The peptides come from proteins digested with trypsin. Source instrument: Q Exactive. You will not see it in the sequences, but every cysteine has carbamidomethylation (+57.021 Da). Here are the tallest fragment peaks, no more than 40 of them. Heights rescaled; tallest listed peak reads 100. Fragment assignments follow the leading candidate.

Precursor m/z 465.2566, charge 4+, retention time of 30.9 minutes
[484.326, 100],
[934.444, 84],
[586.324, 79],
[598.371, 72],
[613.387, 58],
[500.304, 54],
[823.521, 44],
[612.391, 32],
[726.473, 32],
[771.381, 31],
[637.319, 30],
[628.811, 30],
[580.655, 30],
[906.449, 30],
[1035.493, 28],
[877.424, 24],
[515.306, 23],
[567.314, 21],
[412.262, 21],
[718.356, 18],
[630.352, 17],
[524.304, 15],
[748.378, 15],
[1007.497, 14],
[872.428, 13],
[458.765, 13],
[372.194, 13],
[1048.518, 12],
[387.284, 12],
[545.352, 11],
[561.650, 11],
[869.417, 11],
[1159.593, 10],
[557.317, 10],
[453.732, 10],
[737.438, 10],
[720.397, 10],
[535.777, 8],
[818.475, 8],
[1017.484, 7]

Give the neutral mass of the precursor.
It is 1856.997 Da, since (m/z − 1.00728) × 4 gives that value.

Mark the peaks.
y7²⁺ 412.262 | y4 484.326 | y12³⁺ 524.304 | y13³⁺ 567.314 | y14³⁺ 586.324 | y5 598.371 | y11-H2O²⁺ 720.397 | y6 726.473 | y7 823.521 | b7 872.428 | a8 1007.497 | b8-H2O 1017.484 | b8 1035.493

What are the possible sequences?
#1 TGEIREWYPKNPVLR, 0.99

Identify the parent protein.
(thale cress) hypothetical protein (AN1_LOCUS6189, A0A654EN28), residues 155 to 169; the same sequence is also encoded elsewhere (other genes: 1).

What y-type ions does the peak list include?
y4, y5, y6, y7, y12, y13 and y14.

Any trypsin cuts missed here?
2 skipped, after R5 and K10.